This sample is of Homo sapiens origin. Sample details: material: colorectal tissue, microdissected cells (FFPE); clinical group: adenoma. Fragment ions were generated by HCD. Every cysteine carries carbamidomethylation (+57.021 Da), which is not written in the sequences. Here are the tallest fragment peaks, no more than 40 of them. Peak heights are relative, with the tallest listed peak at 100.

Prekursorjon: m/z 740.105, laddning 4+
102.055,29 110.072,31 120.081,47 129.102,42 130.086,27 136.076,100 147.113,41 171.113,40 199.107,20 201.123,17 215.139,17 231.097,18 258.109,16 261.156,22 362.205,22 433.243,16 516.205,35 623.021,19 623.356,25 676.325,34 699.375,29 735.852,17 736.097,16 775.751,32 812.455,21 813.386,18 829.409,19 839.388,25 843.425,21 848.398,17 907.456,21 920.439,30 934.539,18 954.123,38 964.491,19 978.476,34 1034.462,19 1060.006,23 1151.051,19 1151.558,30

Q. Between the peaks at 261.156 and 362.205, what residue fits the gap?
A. Subtraction gives 101.049, which matches the residue mass of threonine (T) (101.048).

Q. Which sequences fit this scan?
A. PTGTYHGDSDLQLDRISVYYNEATGGK - 99%

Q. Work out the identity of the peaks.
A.
| m/z | ion |
|---|---|
| 102.055 | immonium E |
| 110.072 | immonium H |
| 129.102 | y1-18 |
| 130.086 | y1-17 |
| 136.076 | immonium Y |
| 147.113 | y1 |
| 171.113 | a2 |
| 199.107 | b2 |
| 201.123 | internal-IS |
| 261.156 | y3 |
| 362.205 | y4 |
| 433.243 | y5 |
| 516.205 | b10^2 |
| 676.325 | y7 |
| 735.852 | parent-17^4 |
| 736.097 | parent-17^4 iso1 |
| 813.386 | y22^3 |
| 839.388 | y8 |
| 843.425 | y15^2 |
| 907.456 | y16^2 |
| 920.439 | y25^3 |
| 954.123 | y26^3 |
| 978.476 | b18^2 |
| 1060.006 | b19^2 |
| 1151.051 | y21^2 |
| 1151.558 | y21^2 iso1 |

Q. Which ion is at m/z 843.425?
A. m/z 843.425 is due to y15^2, that is, the last 15 residues (LDRISVYYNEATGGK), charge 2+.

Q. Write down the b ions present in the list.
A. b2, b10, b18 and b19.

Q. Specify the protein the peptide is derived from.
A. Tubulin beta chain (TUBB, P07437), residues 32 to 58.